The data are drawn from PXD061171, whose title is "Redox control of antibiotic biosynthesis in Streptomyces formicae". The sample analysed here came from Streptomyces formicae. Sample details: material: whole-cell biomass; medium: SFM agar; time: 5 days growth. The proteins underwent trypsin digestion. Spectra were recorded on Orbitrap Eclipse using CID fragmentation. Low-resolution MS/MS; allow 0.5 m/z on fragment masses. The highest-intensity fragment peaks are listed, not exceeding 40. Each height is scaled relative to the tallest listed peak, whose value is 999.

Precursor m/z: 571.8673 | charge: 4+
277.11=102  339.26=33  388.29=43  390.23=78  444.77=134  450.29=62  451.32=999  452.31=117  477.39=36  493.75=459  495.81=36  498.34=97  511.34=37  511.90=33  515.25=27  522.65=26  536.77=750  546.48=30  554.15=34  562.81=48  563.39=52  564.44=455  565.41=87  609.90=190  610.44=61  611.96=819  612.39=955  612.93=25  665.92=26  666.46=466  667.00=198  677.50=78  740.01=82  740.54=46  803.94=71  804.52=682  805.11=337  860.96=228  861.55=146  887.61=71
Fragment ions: 451.32 is y1 | 804.52 is b9(2+) | 666.46 is b7(2+) | 564.44 is y2 | 860.96 is b10(2+) | 609.90 is b6(2+) | 452.31 is y1 isotope | 565.41 is y2 isotope | 740.01 is b8(2+) | 677.50 is y3 | 477.39 is y5(2+) | 511.90 is b4(2+) | 339.26 is y3(2+) | 546.48 is y2-18
Putative peptide: (tmtpro)-K(tmtpro)GLDPVIFELIK(tmtpro)
Match confidence: firm
PTMs: a TMTpro tag on the N-terminus, a TMTpro tag on K1 and a TMTpro tag on K12 | Molecular formula: C90[13C]21H185N17[15N]6O26 | Monoisotopic mass: 2283.4388 Da | Mass error: +0.6 ppm | Explained intensity: 43% | Cleavages seen: 7 of 11 | Protein match: 4-carboxymuconolactone decarboxylase domain/alkylhydroperoxidase AhpD family core domain protein (KY5_4927c, A0A291QET6) | Stretches of unproven order: K1-D4, P5-V6